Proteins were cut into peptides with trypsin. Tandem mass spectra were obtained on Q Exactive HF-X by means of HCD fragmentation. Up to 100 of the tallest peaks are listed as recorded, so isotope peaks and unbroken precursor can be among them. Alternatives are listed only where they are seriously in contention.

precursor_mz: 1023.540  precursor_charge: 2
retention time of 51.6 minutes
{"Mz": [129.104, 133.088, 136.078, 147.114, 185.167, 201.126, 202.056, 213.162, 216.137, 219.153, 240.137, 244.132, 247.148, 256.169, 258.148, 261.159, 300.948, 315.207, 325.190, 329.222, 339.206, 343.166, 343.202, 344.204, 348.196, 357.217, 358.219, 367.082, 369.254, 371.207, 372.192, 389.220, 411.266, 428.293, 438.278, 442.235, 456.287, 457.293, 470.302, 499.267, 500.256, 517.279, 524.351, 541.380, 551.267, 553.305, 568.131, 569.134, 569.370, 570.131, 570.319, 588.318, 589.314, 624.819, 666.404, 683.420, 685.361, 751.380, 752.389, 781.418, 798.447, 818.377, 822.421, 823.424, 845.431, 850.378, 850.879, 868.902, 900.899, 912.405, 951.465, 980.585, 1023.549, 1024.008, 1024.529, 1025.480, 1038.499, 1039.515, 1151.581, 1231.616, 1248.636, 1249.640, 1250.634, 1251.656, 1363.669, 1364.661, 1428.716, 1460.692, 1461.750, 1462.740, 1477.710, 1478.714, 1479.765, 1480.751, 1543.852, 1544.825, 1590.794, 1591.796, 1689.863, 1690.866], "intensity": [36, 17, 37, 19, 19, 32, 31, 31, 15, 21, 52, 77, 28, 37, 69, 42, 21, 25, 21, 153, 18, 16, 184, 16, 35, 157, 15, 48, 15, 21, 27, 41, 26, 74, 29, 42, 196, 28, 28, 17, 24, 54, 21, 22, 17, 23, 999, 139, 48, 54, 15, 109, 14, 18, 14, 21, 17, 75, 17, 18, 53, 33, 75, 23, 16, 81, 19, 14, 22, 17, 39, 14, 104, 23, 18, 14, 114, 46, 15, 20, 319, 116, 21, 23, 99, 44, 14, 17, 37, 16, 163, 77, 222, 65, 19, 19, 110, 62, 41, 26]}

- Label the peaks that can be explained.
  y1 +K 147.114
y2 +N 261.159
y3 +Q 389.220
y4 +Q 517.279
y5 +A 588.318
y6 +Y 751.380
y7 +A 822.421
y8 +E 951.465
y9 +S 1038.499
y10 +I 1151.581
y11 +P 1248.636
y11²⁺ 624.819
y12 +D 1363.669
y13 +N 1477.710
y14 +L 1590.794
y15 +V 1689.863
y15²⁺ 845.431
b2 +IS 201.126
b3 +G 258.148
b4 +V 357.217
b5 +V 456.287
b6 +L 569.370
b7 +N 683.420
b8 +D 798.447
y1-H2O 129.104
y2-NH3 244.132
y3-H2O 371.207
y3-NH3 372.192
y4-H2O 499.267
y4-NH3 500.256
y11-NH3 1231.616
y13-NH3 1460.692
b3-H2O 240.137
b4-H2O 339.206
b5-H2O 438.278
b8-NH3 781.418
a4 329.222
a5 428.293
a6 541.380
int(VL-CO) 185.167
int(VL) 213.162
int(GVV) 256.169
int(LND) 343.166
int(SGVV) 343.202
int(GVVL) 369.254
int(VLND) 442.235
immonium Y 136.078
int(SGVV) 13C 344.204
b4 13C 358.219
b5 13C 457.293
y6 13C 752.389
y7 13C 823.424
y11 13C 1249.640
y11 13C2 1250.634
y12 13C 1364.661
y13 13C 1478.714
y14 13C 1591.796
y15 13C 1690.866

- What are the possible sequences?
  ISGVVLNDPISEAYAQQNK
Confidence: 99%
Alternatives: nothing close

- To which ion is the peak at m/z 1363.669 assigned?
  At m/z 1363.669: y12, corresponding to the last 12 residues (DPISEAYAQQNK), charge 1+.